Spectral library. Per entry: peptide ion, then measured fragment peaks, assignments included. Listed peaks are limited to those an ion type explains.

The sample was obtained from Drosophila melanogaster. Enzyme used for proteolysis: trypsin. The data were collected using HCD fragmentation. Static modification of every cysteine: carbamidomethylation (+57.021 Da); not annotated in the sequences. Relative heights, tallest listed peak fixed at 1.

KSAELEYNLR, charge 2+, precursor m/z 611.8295
```text
(101.108, 0.09) = a1
(136.076, 0.16) = Imm-Y
(175.120, 0.25) = y1
(198.125, 0.14) = b2-H2O
(216.135, 0.09) = b2
(256.145, 0.08) = b5-H2O^2+
(288.203, 0.09) = y2
(399.189, 0.07) = b4-NH3
(565.310, 0.22) = y4
(694.353, 0.29) = y5
(807.440, 0.38) = y6
(936.487, 0.32) = y7
(1007.524, 0.48) = y8
(1094.554, 1.00) = y9
```
How sure: 99%

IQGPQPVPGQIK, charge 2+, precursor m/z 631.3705
```text
(101.072, 0.30) = Imm-Q
(127.087, 0.06) = GP-CO internal
(129.103, 0.30) = y1-H2O
(130.087, 0.04) = y1-NH3
(147.113, 0.12) = y1
(155.082, 0.06) = GP internal
(186.088, 0.06) = QG internal
(197.129, 0.04) = PV internal
(214.156, 0.06) = a2
(225.124, 0.13) = b2-NH3
(226.119, 0.19) = PQ internal
(242.151, 0.30) = b2
(260.198, 0.04) = y2
(283.141, 0.29) = QGP internal
(299.172, 0.08) = b3
(368.230, 0.05) = a4
(396.226, 0.10) = b4
(445.278, 0.04) = y4
(479.264, 0.07) = PVPGQ internal
(542.332, 1.00) = y5
(592.346, 0.05) = PVPGQI internal
(641.400, 0.05) = y6
(720.408, 0.04) = b7
(738.454, 0.90) = y7
(849.485, 0.10) = y8-NH3
(963.566, 0.11) = y9
(1020.588, 0.57) = y10
(1131.615, 0.04) = y11-NH3
```
How sure: 99%

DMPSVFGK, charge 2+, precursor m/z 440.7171
```text
(104.054, 0.12) = Imm-M
(120.082, 1.00) = Imm-F
(129.103, 0.65) = y1-H2O
(130.087, 0.22) = y1-NH3
(147.113, 0.28) = y1
(186.124, 0.07) = y2-H2O
(187.108, 0.08) = y2-NH3
(204.135, 0.14) = y2
(219.081, 0.76) = a2
(266.151, 0.15) = PSV-H2O internal
(284.161, 0.16) = PSV internal
(317.683, 0.15) = y6^2+
(351.203, 0.28) = y3
(450.273, 0.13) = y4
(537.304, 0.25) = y5
(616.349, 0.06) = y6-H2O
(634.359, 0.69) = y6
```
How sure: 99%